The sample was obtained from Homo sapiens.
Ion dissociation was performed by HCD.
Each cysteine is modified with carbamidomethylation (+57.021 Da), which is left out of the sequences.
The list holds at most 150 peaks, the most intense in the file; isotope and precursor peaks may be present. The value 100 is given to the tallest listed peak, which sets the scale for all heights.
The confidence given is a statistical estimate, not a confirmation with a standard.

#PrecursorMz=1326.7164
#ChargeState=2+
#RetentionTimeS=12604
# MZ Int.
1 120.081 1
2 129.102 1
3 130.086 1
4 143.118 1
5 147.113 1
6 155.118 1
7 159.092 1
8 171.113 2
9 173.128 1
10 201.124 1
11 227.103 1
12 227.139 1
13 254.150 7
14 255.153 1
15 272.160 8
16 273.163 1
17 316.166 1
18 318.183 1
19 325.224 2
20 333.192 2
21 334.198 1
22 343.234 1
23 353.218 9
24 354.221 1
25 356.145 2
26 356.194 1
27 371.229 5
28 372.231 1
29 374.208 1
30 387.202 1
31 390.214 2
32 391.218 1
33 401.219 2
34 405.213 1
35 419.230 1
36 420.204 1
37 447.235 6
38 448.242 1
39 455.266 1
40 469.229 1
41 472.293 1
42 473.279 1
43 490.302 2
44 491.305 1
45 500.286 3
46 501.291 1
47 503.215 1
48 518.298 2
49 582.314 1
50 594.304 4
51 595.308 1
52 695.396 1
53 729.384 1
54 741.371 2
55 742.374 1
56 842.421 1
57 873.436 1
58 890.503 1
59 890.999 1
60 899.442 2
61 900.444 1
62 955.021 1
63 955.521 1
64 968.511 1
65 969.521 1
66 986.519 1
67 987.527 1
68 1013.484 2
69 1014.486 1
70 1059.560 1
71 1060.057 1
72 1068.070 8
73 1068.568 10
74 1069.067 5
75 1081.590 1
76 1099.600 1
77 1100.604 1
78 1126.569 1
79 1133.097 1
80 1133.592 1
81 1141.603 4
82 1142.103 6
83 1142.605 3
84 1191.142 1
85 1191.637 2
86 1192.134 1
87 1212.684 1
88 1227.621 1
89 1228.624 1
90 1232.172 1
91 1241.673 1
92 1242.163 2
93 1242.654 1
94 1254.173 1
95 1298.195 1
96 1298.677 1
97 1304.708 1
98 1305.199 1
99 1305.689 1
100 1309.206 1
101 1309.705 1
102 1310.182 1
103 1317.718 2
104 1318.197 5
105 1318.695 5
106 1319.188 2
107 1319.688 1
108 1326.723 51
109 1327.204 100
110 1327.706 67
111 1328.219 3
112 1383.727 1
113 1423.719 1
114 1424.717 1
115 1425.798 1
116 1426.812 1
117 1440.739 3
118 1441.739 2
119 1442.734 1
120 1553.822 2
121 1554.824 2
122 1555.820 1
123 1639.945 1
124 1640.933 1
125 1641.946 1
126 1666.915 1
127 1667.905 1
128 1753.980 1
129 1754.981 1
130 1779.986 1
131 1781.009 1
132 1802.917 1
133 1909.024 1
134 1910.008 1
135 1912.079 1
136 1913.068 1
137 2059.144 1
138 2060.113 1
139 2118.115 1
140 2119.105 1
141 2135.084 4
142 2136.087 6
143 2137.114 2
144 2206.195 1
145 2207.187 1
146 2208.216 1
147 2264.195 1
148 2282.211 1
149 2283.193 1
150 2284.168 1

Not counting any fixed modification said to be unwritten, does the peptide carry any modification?
Yes, list carbamylation on the N-terminus.

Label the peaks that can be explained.
147.113 y1 +K; 333.192 y2 +W; 390.214 y3 +G; 447.235 y4 +G; 594.304 y5 +F; 741.371 y6 +F; 842.421 y7 +T; 899.442 y8 +G; 1013.484 y9 +N; 1126.569 y10 +I; 1227.621 y11 +T; 1383.727 y12 +R; 1440.739 y13 +G; 1553.822 y14 +I; 1666.915 y15 +I; 1779.986 y16 +L; 890.503 y16 2+; 1909.024 y17 +E; 955.021 y17 2+; 1068.070 y19 2+ +PE; 2282.211 y20 +F; 1141.603 y20 2+; 371.229 b3 +[Carbamyl]-LTI; 518.298 b4 +F; 873.436 b7 +PEE; 986.519 b8 +L; 1099.600 b9 +I; 1212.684 b10 +I; 1425.798 b12 +GR; 1639.945 b14 +TI; 1753.980 b15 +N; 2206.195 b19; 130.086 y1-NH3; 316.166 y2-NH3; 1423.719 y13-NH3; 2118.115 y19-NH3; 1059.560 y19-NH3 2+; 2264.195 y20-H2O; 1133.097 y20-NH3 2+; 353.218 b3-H2O; 500.286 b4-H2O; 968.511 b8-H2O; 1081.590 b9-H2O; 129.102 a1; 343.234 a3; 490.302 a4; 1317.718 prec-H2O 2+; 1318.197 prec-NH3 2+; 143.118 internal-IG-CO; 171.113 internal-IG; 227.103 internal-PE; 356.145 internal-PEE; 469.229 internal-PEEL; 503.215 internal-FPEE; 582.314 internal-PEELI; 695.396 internal-PEELII; 120.081 imm F; 159.092 imm W; 334.198 y2 M+1; 354.221 b3-H2O M+1; 372.231 b3 M+1; 391.218 y3 M+1; 448.242 y4 M+1; 491.305 a4 M+1; 501.291 b4-H2O M+1; 595.308 y5 M+1; 742.374 y6 M+1; 890.999 y16 2+ M+1; 900.444 y8 M+1; 955.521 y17 2+ M+1; 969.521 b8-H2O M+1; 987.527 b8 M+1; 1014.486 y9 M+1; 1060.057 y19-NH3 2+ M+1; 1068.568 y19 2+ M+1; 1069.067 y19 2+ M+2; 1100.604 b9 M+1; 1133.592 y20-NH3 2+ M+1; 1142.103 y20 2+ M+1; 1142.605 y20 2+ M+2; 1228.624 y11 M+1; 1318.695 prec-NH3 2+ M+1; 1319.188 prec-NH3 2+ M+2; 1319.688 prec-NH3 2+ M+3; 1424.717 y13-NH3 M+1; 1426.812 b12 M+1; 1441.739 y13 M+1; 1442.734 y13 M+2; 1554.824 y14 M+1; 1555.820 y14 M+2; 1667.905 y15 M+1; 1754.981 b15 M+1; 2119.105 y19-NH3 M+1; 2207.187 b19 M+1

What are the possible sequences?
[Carbamyl]-LTIFPEELIIGRTINGTFFGGWK (high)

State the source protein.
All-trans-retinol dehydrogenase [NAD(+)] ADH4 (ADH4, P08319), residues 307 to 329.

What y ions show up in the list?
y1, y2, y3, y4, y5, y6, y7, y8, y9, y10, y11, y12, y13, y14, y15, y16, y17, y19 and y20.